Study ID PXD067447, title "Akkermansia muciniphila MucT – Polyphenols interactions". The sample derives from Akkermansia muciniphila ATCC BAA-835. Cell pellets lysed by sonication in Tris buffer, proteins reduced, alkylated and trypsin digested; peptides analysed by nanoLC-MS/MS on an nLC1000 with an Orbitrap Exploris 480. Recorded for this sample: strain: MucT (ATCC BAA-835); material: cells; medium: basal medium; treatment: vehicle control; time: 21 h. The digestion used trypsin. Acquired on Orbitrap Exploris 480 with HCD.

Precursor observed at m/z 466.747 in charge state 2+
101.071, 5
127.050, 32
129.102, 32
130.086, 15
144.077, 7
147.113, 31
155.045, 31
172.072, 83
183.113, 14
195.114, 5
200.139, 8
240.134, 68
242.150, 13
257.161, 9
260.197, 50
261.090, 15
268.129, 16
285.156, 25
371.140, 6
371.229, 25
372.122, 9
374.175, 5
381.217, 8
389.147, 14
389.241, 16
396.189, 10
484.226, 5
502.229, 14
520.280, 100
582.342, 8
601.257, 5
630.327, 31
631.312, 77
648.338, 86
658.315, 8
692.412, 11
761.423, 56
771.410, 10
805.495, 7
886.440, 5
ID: GNIQMELK 0.99
Mods: none; Intensity explained: 80%; Backbone bonds with an ion: 6 of 7; Source protein: Transcriptional regulator, MarR family with acetyltransferase activity (Amuc_0834, B2UQD2); Protein positions: 308-315; Order not shown by the fragments: G1-N2
Peak identities: y1 = 147.113, y2 = 260.197, y3 = 389.241, y4 = 520.280, y5 = 648.338, y6 = 761.423, y6^2 = 381.217, b2 = 172.072, b3 = 285.156, y1-H2O = 129.102, y1-NH3 = 130.086, y3-H2O = 371.229, y5-H2O = 630.327, y5-NH3 = 631.312, b2-NH3 = 155.045, b3-NH3 = 268.129, b4-NH3 = 396.189, a2 = 144.077, a3 = 257.161, internal IQ = 242.150, internal ME = 261.090, internal QME-H2O = 371.140, internal MEL = 374.175, internal QME = 389.147, internal IQME = 502.229, imm. Q = 101.071